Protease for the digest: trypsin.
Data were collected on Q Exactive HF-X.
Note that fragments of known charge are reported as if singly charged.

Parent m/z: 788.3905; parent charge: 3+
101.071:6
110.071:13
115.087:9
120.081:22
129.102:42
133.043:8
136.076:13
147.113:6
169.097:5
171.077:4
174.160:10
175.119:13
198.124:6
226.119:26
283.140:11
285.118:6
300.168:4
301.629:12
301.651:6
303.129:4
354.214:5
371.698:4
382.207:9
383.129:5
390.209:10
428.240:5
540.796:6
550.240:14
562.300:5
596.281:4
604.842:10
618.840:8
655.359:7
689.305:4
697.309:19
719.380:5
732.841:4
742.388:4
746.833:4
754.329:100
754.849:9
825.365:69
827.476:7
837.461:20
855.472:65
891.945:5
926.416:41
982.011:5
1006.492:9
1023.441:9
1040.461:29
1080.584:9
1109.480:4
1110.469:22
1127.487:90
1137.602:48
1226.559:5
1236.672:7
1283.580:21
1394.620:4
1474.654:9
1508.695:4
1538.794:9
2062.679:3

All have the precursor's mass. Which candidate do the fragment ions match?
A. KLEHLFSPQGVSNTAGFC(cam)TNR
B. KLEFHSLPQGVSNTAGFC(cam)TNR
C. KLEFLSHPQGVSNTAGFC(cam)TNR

(B)
Matching the b and y ions to the spectrum gives 22 for A, 25 for B and 22 for C.

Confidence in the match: 99%
Ions assigned: 101.071 -> immonium Q, 110.071 -> immonium H, 120.081 -> immonium F, 133.043 -> immonium C(cam), 175.119 -> y(1), 198.124 -> int(PQ-CO), 226.119 -> int(PQ), 283.140 -> int(PQG), 285.118 -> int(SNT-H2O), 303.129 -> int(SNT), 371.698 -> b(6)^2+, 382.207 -> int(PQGV), 390.209 -> y(3), 428.240 -> b(7)^2+, 540.796 -> b(9)^2+, 550.240 -> y(4), 618.840 -> b(11)^2+, 655.359 -> b(5), 697.309 -> y(5), 719.380 -> b(13)^2+, 742.388 -> b(6), 754.329 -> y(6), 754.849 -> y(14)^2+, 825.365 -> y(7), 827.476 -> a(7), 837.461 -> b(7)-H2O, 855.472 -> b(7), 926.416 -> y(8), 1040.461 -> y(9), 1080.584 -> b(9), 1109.480 -> y(10)-H2O, 1110.469 -> y(10)-NH3, 1127.487 -> y(10), 1137.602 -> b(10), 1226.559 -> y(11), 1236.672 -> b(11), 1283.580 -> y(12), 1394.620 -> y(13)-NH3, 1508.695 -> y(14), 1538.794 -> b(14)